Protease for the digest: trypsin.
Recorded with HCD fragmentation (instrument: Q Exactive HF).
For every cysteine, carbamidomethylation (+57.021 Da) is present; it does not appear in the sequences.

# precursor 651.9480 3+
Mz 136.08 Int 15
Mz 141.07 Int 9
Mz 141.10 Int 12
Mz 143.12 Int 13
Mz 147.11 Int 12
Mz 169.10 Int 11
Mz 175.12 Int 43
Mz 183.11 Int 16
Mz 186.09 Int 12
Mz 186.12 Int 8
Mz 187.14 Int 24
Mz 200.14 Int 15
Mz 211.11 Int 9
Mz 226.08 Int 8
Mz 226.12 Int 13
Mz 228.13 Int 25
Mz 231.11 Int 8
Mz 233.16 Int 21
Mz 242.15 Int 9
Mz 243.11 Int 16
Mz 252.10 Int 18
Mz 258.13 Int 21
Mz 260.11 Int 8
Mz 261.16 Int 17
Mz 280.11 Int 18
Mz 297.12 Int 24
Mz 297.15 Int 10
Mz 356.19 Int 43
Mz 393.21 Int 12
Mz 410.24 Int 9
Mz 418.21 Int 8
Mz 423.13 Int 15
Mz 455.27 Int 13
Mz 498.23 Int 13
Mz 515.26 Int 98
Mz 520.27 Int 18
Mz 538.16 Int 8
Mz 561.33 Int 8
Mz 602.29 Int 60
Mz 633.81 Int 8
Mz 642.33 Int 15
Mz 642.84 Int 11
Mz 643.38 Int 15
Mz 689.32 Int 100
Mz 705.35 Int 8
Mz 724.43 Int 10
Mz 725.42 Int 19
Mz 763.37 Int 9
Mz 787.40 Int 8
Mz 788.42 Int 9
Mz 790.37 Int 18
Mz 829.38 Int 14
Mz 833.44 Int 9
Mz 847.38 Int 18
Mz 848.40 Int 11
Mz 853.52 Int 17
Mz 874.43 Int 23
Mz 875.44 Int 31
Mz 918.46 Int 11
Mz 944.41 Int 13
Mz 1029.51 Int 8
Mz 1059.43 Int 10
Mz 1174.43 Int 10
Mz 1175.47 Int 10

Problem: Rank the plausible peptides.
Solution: LNQVCFDDDGTSSPQDR, 99%

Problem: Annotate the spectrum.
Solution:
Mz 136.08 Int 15 none
Mz 141.07 Int 9 none
Mz 141.10 Int 12 none
Mz 143.12 Int 13 none
Mz 147.11 Int 12 none
Mz 169.10 Int 11 none
Mz 175.12 Int 43 y1
Mz 183.11 Int 16 none
Mz 186.09 Int 12 none
Mz 186.12 Int 8 none
Mz 187.14 Int 24 none
Mz 200.14 Int 15 a2
Mz 211.11 Int 9 b2-NH3
Mz 226.08 Int 8 none
Mz 226.12 Int 13 int. PQ
Mz 228.13 Int 25 b2
Mz 231.11 Int 8 none
Mz 233.16 Int 21 none
Mz 242.15 Int 9 none
Mz 243.11 Int 16 int. NQ
Mz 252.10 Int 18 none
Mz 258.13 Int 21 y4^2+
Mz 260.11 Int 8 int. VC
Mz 261.16 Int 17 none
Mz 280.11 Int 18 none
Mz 297.12 Int 24 none
Mz 297.15 Int 10 none
Mz 356.19 Int 43 b3
Mz 393.21 Int 12 none
Mz 410.24 Int 9 none
Mz 418.21 Int 8 y3
Mz 423.13 Int 15 int. CFD
Mz 455.27 Int 13 b4
Mz 498.23 Int 13 y4-NH3
Mz 515.26 Int 98 y4
Mz 520.27 Int 18 none
Mz 538.16 Int 8 int. CFDD
Mz 561.33 Int 8 none
Mz 602.29 Int 60 y5
Mz 633.81 Int 8 none
Mz 642.33 Int 15 none
Mz 642.84 Int 11 none
Mz 643.38 Int 15 none
Mz 689.32 Int 100 y6
Mz 705.35 Int 8 none
Mz 724.43 Int 10 none
Mz 725.42 Int 19 none
Mz 763.37 Int 9 none
Mz 787.40 Int 8 none
Mz 788.42 Int 9 none
Mz 790.37 Int 18 y7
Mz 829.38 Int 14 y8-H2O
Mz 833.44 Int 9 none
Mz 847.38 Int 18 y8
Mz 848.40 Int 11 none
Mz 853.52 Int 17 none
Mz 874.43 Int 23 none
Mz 875.44 Int 31 none
Mz 918.46 Int 11 none
Mz 944.41 Int 13 y9-H2O
Mz 1029.51 Int 8 none
Mz 1059.43 Int 10 y10-H2O
Mz 1174.43 Int 10 none
Mz 1175.47 Int 10 none